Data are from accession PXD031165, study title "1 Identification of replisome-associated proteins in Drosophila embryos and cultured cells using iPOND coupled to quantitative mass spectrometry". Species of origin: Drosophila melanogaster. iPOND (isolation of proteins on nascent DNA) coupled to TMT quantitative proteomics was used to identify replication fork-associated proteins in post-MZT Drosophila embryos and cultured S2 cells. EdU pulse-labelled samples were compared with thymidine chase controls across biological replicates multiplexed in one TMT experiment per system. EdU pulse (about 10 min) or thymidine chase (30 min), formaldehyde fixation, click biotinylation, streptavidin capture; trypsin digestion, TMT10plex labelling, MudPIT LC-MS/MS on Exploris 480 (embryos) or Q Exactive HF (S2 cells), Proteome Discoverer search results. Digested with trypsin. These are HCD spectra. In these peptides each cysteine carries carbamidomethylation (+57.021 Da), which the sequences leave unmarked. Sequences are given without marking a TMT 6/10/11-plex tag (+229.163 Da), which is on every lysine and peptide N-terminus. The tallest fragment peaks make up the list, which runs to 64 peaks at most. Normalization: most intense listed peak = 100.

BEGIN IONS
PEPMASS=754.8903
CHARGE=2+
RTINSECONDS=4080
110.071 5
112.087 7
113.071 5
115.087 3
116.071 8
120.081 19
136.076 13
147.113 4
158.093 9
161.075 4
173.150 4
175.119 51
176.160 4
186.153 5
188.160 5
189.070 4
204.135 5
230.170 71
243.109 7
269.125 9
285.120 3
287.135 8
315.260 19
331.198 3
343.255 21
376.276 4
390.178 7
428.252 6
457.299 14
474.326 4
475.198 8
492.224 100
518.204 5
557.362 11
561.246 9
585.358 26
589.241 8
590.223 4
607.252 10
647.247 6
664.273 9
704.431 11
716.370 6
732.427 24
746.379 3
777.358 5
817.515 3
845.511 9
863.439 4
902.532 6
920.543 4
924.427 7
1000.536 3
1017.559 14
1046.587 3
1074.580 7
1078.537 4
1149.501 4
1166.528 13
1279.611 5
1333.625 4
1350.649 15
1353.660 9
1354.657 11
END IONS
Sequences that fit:
1. INQFIGDGMER	0.99
Modified residues: only the fixed ones; Monoisotopic mass: 1507.7656 Da; Error: +0.3 ppm; Explained intensity: 76%; Bond coverage: 9 of 10; Neutral mass: 1507.766 Da; Residues the ladder does not order: M9-E10
Labelled peaks: 492.22 [y4]; 230.17 [intact tag]; 175.12 [y1]; 585.36 [b3]; 732.43 [b4]; 343.26 [b1]; 120.08 [imm(F)]; 315.26 [a1]; 457.30 [b2]; 1017.56 [b7]; 1166.53 [y10]; 704.43 [a4]; 557.36 [a3]; 607.25 [y5]; 845.51 [b5]; 158.09 [y1-NH3]; 664.27 [y6]; 287.14 [y2-NH3]; 475.20 [y4-NH3]; 589.24 [y5-H2O]; 243.11 [internal-NQ]; 112.09 [imm(R-NH3)]; 924.43 [y8]; 1074.58 [b8]; 390.18 [internal-NQF]; 902.53 [b6]; 647.25 [y6-NH3]; 777.36 [y7]; 189.07 [internal-GM]; 590.22 [y5-NH3]; 161.08 [internal-GM-CO]; 1149.50 [y10-NH3]; 1046.59 [a8]; 746.38 [parent-NH3 2+]; 817.52 [a5]; 1000.54 [b7-NH3]